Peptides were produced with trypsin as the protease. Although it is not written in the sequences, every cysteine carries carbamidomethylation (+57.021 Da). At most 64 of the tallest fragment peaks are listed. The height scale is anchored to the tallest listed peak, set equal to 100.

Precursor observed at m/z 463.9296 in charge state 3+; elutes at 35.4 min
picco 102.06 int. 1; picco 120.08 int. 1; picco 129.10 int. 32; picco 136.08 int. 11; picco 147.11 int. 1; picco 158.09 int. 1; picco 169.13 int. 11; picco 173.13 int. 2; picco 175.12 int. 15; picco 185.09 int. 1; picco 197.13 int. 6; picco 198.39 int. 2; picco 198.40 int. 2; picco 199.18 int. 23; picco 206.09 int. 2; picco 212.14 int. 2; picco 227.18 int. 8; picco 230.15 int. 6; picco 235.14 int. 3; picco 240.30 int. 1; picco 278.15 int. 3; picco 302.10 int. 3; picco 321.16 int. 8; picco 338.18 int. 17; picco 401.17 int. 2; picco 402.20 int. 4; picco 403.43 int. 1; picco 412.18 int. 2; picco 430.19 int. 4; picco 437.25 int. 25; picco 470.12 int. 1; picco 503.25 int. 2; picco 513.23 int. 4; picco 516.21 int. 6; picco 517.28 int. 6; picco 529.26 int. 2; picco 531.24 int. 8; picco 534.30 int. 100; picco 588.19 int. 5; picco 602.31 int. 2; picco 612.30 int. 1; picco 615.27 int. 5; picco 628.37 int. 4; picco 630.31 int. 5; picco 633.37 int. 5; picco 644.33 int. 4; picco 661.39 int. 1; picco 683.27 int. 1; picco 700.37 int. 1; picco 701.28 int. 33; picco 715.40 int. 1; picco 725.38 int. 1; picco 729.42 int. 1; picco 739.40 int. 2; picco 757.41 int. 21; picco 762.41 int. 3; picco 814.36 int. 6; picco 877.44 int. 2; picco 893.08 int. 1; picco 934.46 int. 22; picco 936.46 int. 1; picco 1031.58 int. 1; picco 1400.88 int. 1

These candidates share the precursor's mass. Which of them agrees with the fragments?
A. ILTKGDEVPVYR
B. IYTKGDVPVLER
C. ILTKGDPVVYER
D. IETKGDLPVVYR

A

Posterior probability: 0.99
Annotation:
mz,ion
534.30,y4
437.25,y3
199.18,a2
934.46,y8
757.41,b7
338.18,y2
175.12,y1
136.08,imm Y
169.13,int VP-CO
227.18,b2
321.16,y2-NH3
517.28,y4-NH3
197.13,int VP
230.15,int TK
633.37,y5
628.37,b6
402.20,int TKGD
430.19,int KGDE
762.41,y6
302.10,int GDE
877.44,y7
739.40,b7-H2O
401.17,int GDEV
212.14,int TK-H2O
158.09,y1-NH3
102.06,imm E
729.42,a7